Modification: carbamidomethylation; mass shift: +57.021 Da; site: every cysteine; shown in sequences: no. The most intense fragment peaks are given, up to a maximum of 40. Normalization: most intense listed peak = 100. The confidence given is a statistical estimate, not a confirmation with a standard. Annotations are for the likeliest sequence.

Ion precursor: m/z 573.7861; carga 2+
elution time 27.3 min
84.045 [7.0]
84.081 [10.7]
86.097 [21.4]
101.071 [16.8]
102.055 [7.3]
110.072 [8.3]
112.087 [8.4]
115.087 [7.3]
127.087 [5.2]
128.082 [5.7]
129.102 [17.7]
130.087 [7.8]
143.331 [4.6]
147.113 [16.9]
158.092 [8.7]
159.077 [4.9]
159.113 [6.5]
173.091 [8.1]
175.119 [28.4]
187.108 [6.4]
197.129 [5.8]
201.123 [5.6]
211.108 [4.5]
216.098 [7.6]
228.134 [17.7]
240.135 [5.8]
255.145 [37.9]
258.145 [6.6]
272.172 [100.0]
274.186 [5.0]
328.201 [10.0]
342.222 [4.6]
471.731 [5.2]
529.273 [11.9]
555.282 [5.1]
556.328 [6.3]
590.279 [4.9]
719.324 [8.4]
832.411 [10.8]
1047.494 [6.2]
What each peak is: 86.097 -> L/I immonium | 129.102 -> y1-H2O | 147.113 -> y1 | 101.071 -> Q immonium | 832.411 -> y7 | 84.081 -> K-NH3 immonium | 719.324 -> y6 | 130.087 -> y1-NH3 | 102.055 -> E immonium | 84.045 -> E-H2O immonium | 258.145 -> y2-H2O | 159.113 -> a2 | 187.108 -> b2 | 1047.494 -> y9 | 471.731 -> y8-H2O^2 | 590.279 -> y5
Assignment: VSQLENEAEK
Match probability: 0.99
Modifications: none | Elemental formula: C47H79N13O20 | Share of listed intensity explained: 34% | Protein match: Homeobox protein cut-like ceh-44 (ceh-44, Q9BL02) | Location: 257-266 | Organism: Caenorhabditis elegans | Stretches of unproven order: N6-E9

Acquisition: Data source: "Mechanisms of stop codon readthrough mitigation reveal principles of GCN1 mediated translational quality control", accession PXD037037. The study's record names Caenorhabditis elegans and Homo sapiens. Digestion enzyme: trypsin. Tandem mass spectra were obtained on Q Exactive HF by means of HCD fragmentation.